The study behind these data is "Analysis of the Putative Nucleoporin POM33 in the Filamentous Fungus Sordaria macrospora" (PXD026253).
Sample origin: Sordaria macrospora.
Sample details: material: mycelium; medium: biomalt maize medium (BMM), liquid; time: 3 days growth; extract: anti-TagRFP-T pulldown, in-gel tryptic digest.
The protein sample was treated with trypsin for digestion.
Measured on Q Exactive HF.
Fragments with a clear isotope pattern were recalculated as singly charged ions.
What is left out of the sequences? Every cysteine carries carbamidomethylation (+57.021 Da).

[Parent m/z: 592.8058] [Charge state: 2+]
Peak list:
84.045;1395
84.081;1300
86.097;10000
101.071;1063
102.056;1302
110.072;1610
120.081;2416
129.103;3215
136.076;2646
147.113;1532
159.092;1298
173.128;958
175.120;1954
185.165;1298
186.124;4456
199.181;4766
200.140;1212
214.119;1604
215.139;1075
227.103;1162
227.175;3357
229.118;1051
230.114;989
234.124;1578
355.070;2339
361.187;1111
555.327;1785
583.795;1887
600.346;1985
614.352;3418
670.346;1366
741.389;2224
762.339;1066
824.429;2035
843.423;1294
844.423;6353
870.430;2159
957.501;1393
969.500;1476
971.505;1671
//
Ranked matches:
1) NFVFVSSAGTR, probability 45%
2) NVFFVSSAGTR, probability 15%
Peak assignments under the best match:
120.081,Imm-F
175.120,y1
234.124,a2
361.187,b3
583.795,precursor-H2O²⁺
824.429,y8